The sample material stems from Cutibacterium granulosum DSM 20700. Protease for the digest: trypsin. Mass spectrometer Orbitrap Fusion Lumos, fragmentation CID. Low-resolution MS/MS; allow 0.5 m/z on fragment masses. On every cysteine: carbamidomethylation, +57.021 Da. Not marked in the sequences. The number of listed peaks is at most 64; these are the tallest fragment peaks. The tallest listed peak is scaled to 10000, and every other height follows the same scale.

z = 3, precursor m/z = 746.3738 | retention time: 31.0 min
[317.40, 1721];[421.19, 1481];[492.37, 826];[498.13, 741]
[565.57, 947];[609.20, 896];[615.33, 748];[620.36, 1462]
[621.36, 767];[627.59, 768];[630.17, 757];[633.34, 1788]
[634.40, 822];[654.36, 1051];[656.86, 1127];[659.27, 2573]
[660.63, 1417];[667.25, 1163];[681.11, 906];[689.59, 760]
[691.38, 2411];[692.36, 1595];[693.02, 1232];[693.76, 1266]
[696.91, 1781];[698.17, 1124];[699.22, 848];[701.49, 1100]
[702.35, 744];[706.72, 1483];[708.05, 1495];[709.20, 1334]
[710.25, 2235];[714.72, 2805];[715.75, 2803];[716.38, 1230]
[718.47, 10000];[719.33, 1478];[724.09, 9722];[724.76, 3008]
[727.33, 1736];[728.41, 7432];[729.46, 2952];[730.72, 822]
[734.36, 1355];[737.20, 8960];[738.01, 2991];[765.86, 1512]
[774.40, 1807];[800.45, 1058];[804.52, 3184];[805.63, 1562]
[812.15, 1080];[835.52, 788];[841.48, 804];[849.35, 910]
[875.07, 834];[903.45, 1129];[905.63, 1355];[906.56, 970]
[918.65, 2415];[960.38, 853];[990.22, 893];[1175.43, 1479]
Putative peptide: KTDDVAGDGTTTATVLAQAM(+15.99)VR (prob. 90%)
Theoretical neutral mass: 2236.1005 Da
Share of listed intensity explained: 19%
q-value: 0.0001
Species: Cutibacterium granulosum
Residues whose order the peaks leave open: K1-D8, G9-T10, T11-T14, V15-L16, M20-R22
What each peak is: y3 421.19, y4 492.37, y5 620.36, y5 M+1 621.36, y6 691.38, y14²⁺ 718.47, y7 or y16²⁺ 804.52, b9-H2O 841.48, y8 903.45, b10 960.38